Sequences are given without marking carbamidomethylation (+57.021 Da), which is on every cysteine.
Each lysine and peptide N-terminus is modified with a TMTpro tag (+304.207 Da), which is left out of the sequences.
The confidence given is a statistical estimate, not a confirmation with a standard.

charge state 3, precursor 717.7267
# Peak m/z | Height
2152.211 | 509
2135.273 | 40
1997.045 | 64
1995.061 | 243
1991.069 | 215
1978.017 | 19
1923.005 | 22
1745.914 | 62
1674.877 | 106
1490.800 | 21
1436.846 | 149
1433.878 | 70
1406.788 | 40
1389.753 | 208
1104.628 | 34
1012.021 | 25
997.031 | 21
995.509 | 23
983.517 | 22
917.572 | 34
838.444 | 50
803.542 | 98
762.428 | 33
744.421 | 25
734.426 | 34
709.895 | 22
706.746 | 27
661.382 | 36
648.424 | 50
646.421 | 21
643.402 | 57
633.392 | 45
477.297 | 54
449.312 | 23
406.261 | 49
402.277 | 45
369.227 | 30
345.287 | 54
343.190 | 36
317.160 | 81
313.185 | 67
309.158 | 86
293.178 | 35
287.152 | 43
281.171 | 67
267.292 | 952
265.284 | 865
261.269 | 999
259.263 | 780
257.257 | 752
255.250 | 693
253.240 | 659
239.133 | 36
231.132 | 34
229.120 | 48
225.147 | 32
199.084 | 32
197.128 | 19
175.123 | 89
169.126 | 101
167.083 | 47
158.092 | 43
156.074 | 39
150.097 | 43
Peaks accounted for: 158.092 y(1)-NH3, 402.277 y(4)^2+, 406.261 b(1), 477.297 b(2), 633.392 a(4), 661.382 b(4), 744.421 b(5)-H2O, 762.428 b(5), 803.542 y(4), 1104.628 y(7), 1389.753 y(10), 1490.800 y(11), 1674.877 y(13), 1745.914 y(14)
Sequence: TAPSTPGMGEDKPVR
P(correct): 80%
Other possibilities: other 20%
Precursor neutral mass: 2150.158 Da

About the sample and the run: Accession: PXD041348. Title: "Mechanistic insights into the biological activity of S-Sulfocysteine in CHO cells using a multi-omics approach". The biological source of the sample is Cricetulus griseus. Recorded for this sample: run type: fraction series; strain: CHO-K1 GS; material: cells; extract: tryptic peptides, high pH reversed-phase fraction; fraction: fraction 3. Protein cleavage by trypsin. For these measurements the instrument was timsTOF Pro.